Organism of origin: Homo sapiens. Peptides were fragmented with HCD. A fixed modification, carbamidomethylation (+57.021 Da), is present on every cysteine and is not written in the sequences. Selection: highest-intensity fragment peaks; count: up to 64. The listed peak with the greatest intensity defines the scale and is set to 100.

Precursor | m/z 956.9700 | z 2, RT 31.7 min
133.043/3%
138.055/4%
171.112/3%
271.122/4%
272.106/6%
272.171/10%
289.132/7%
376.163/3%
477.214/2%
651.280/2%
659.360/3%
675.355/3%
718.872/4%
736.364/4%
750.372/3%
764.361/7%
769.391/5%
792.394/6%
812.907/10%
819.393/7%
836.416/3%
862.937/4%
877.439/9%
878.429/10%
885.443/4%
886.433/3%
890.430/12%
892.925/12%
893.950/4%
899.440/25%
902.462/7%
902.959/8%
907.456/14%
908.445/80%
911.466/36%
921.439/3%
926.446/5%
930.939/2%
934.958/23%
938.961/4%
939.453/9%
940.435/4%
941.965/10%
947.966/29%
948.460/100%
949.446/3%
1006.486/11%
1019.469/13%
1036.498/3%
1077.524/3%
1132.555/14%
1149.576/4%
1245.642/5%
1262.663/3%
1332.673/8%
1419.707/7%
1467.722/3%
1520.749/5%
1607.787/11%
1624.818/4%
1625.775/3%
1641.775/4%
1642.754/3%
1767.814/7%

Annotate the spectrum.
y2+ +RP 272.171, y6+ 836.416, y7+ +A 907.456, y8+ +E 1036.498, y9+ +L 1149.576, y10+ +L 1262.663, y11++ +S 675.355, y12++ +S 718.872, y13++ +T 769.391, y14+ +S 1624.818, y14++ 812.907, y15++ +C 892.925, b2+ +KC 289.132, b3+ +S 376.163, b4+ +T 477.214, b6+ +SS 651.280, b7+ +L 764.361, b8+ +L 877.439, b9+ +E 1006.486, b10+ +A 1077.524, b14+ 1641.775, b15++ +R 899.440, y5-NH3+ 659.360, y6-NH3+ 819.393, y7-NH3+ 890.430, y8-NH3+ 1019.469, y9-NH3+ 1132.555, y10-NH3+ 1245.642, y11-NH3+ 1332.673, y12-NH3+ 1419.707, y13-NH3+ 1520.749, y14-NH3+ 1607.787, y15-NH3+ 1767.814, b2-H2O+ 271.122, b2-NH3+ 272.106, a7+ 736.364, p-H2O++ 947.966, p-NH3++ 948.460, immonium C(cam) 133.043

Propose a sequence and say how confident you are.
KCSTSSLLEACTFRRP - 99%

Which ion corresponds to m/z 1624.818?
The ion y14+ accounts for m/z 1624.818: the last 14 residues (STSSLLEACTFRRP), charge 1+.